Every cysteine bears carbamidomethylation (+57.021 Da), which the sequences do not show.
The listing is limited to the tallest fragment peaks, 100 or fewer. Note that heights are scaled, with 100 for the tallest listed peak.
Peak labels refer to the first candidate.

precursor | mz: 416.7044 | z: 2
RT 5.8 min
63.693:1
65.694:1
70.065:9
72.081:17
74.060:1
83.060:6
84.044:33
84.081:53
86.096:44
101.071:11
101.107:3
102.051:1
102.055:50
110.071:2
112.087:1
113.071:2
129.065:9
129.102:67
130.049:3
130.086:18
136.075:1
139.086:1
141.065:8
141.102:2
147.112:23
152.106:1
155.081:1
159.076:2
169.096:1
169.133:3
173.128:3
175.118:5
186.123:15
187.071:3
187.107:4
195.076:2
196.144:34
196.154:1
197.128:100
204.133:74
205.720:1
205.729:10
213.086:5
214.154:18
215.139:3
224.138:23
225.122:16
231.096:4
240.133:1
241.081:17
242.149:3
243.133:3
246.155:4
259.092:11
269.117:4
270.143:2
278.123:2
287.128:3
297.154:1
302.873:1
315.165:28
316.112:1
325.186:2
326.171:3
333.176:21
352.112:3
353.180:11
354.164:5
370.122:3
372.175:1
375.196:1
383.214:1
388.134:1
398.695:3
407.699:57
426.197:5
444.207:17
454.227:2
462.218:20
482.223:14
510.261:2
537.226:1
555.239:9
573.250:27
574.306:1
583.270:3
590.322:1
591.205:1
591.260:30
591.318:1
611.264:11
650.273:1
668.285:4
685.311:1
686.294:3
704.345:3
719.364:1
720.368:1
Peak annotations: y1 +K 147.112, y2 +G 204.133, y3 +E 333.176, y4 +E 462.218, y5 +E 591.260, y6 +L 704.345, b2 +QL 242.149, b6 686.294, y1-18 129.102, y1-17 130.086, y2-18 186.123, y2-17 187.107, y3-18 315.165, y4-18 444.207, y5-18 573.250, y5-18(2+) 287.128, b2-18 224.138, b2-17 225.122, b3-18 353.180, b3-17 354.164, b4-18 482.223, b5-18 611.264, b6-18 668.285, a1 101.071, a2 214.154, prec-18(2+) 407.699, EG-28 internal 159.076, EG internal 187.071, LE-28 internal 215.139, EE-28 internal 231.096, EE-18 internal 241.081, LE internal 243.133, EE internal 259.092, EEG internal 316.112, EEE-18 internal 370.122, LEE internal 372.175, EEE internal 388.134, Imm-E-18 84.044, Imm-K-17 84.081, Imm-L/I 86.096, Imm-K 101.107, Imm-E 102.055
Top candidate: QLEEEGK (0.99)
Formula: C34H57N9O15
Matched intensity: 72%
Bond coverage: 6 of 6
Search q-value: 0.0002
Protein's organism: Mus musculus
Order taken from the database: none

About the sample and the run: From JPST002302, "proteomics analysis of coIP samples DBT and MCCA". Sample from Mus musculus. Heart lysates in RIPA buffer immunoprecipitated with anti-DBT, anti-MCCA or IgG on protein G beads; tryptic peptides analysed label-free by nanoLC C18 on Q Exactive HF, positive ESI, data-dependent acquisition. Proteolysis: trypsin. Spectra were acquired by HCD fragmentation.